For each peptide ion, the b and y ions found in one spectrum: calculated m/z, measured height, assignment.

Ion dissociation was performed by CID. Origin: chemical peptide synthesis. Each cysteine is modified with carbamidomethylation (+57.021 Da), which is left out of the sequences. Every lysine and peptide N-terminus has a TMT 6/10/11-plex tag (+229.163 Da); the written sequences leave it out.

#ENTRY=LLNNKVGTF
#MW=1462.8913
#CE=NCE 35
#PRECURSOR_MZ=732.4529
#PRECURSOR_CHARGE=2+
343.254 [34] <b1>
447.766 [1] <y6++>
456.338 [24] <b2>
521.345 [82] <b5++>
561.329 [1] <y8++>
570.381 [98] <b3>
570.879 [40] <b6++>
599.390 [52] <b7++>
649.913 [100] <b8++>
684.424 [14] <b4>
780.482 [15] <y5>
894.525 [19] <y6>
1008.568 [35] <y7>
1041.682 [4] <b5>
1121.652 [49] <y8>
1140.750 [4] <b6>
//

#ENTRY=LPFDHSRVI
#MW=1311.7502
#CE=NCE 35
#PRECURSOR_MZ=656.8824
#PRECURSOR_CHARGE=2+
231.170 [1] <y2>
343.254 [35] <b1>
387.271 [1] <y3>
440.307 [2] <b2>
463.750 [1] <b6++>
474.303 [3] <y4>
485.759 [5] <y8++>
541.801 [25] <b7++>
587.375 [2] <b3>
591.335 [31] <b8++>
611.362 [100] <y5>
702.402 [91] <b4>
726.389 [3] <y6>
839.461 [3] <b5>
873.458 [1] <y7>
926.493 [1] <b6>
970.510 [66] <y8>
1082.594 [4] <b7>
//

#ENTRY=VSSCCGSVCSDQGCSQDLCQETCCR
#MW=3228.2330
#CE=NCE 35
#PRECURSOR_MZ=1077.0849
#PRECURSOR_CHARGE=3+
329.239 [5] <b1>
335.150 [6] <y2>
416.271 [2] <b2>
495.180 [25] <y3>
503.303 [4] <b3>
563.726 [2] <y8++>
596.228 [41] <y4>
621.239 [4] <y9++>
663.333 [7] <b4>
685.268 [5] <y10++>
725.271 [27] <y5>
728.784 [14] <y11++>
808.800 [12] <y12++>
823.364 [17] <b5>
837.310 [46] <y13++>
853.329 [36] <y6>
880.385 [14] <b6>
901.340 [20] <y14++>
958.853 [19] <y15++>
967.417 [28] <b7>
1002.369 [33] <y16++>
1013.360 [100] <y7>
1066.486 [42] <b8>
1082.385 [4] <y17++>
1126.444 [19] <y8>
1131.919 [10] <y18++>
1175.435 [10] <y19++>
1203.945 [10] <y20++>
1226.516 [33] <b9>
1241.471 [44] <y9>
1283.961 [9] <y21++>
1313.549 [17] <b10>
1363.976 [5] <y22++>
1369.529 [12] <y10>
1407.492 [4] <y23++>
1428.576 [21] <b11>
1451.008 [10] <y24++>
1456.561 [16] <y11>
1556.634 [30] <b12>
1613.656 [9] <b13>
1616.592 [2] <y12>
1673.614 [6] <y13>
1773.686 [10] <b14>
1860.718 [4] <b15>
1988.777 [4] <b16>
//

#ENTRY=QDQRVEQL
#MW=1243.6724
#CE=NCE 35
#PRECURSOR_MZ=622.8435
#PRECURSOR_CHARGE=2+
260.160 [3] <y2>
322.690 [2] <y5++>
379.211 [10] <b4++>
386.719 [2] <y6++>
389.203 [4] <y3>
428.746 [12] <b5++>
473.256 [1] <b2>
488.271 [2] <y4>
493.267 [48] <b6++>
557.296 [100] <b7++>
601.314 [7] <b3>
757.415 [6] <b4>
856.484 [9] <b5>
985.526 [16] <b6>
//

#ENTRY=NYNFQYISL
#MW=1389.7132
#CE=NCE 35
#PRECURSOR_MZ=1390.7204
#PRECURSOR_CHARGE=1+
507.276 [4] <b2>
621.319 [14] <b3>
768.388 [19] <b4>
896.446 [59] <b5>
1059.510 [94] <b6>
1172.594 [100] <b7>
1259.626 [37] <b8>
//